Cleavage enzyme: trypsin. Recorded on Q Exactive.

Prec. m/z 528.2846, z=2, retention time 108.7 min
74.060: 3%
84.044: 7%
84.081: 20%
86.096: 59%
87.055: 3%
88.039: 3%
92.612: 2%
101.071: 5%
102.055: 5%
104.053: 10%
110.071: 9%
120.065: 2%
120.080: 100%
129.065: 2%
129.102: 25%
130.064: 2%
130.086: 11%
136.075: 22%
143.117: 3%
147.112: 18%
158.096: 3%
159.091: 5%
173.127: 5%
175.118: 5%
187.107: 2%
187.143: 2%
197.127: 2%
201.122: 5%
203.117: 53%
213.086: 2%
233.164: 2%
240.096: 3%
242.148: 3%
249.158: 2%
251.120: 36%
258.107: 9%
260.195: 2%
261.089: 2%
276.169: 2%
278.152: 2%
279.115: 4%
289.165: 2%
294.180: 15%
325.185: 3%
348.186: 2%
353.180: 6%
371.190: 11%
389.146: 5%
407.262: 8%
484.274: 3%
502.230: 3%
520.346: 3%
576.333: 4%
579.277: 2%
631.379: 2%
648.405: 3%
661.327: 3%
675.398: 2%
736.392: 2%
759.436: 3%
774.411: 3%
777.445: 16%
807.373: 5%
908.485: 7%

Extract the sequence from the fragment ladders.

For the precursor at m/z 528.2846 in charge state 2+, the neutral mass is 1054.555 Da.

Reading the y ions from the C-terminus, with water plus a proton (19.018) as the start:
y1 147.112: +128.094 = K
y2 294.180: +147.068 = F
y3 407.262: +113.082 = L/I
y4 520.346: +113.084 = L/I
y5 648.405: +128.059 = Q
y6 777.445: +129.040 = E
y7 908.485: +131.040 = M
How far from the last y ion to MH+? 147.08 = F

The peptide in the match is FMEQIIFK, at 1054.552 Da by calculation. The masses do not tell L from I, so that choice is not read from the ladders.

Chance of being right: 0.99
Ions assigned:
| m/z | ion |
|---|---|
| 84.044 | imm(E-H2O) |
| 84.081 | imm(K-NH3) |
| 86.096 | imm(L/I) |
| 101.071 | imm(Q) |
| 102.055 | imm(E) |
| 104.053 | imm(M) |
| 120.080 | imm(F) |
| 129.102 | y1-H2O |
| 130.086 | y1-NH3 |
| 147.112 | y1 |
| 240.096 | int. EQ-H2O |
| 242.148 | int. QI |
| 251.120 | a2 |
| 258.107 | int. EQ |
| 261.089 | int. ME |
| 276.169 | y2-H2O |
| 279.115 | b2 |
| 294.180 | y2 |
| 353.180 | int. EQI-H2O |
| 371.190 | int. EQI |
| 389.146 | int. MEQ |
| 407.262 | y3 |
| 484.274 | int. EQII |
| 502.230 | int. MEQI |
| 520.346 | y4 |
| 631.379 | y5-NH3 |
| 648.405 | y5 |
| 759.436 | y6-H2O |
| 777.445 | y6 |
| 908.485 | y7 |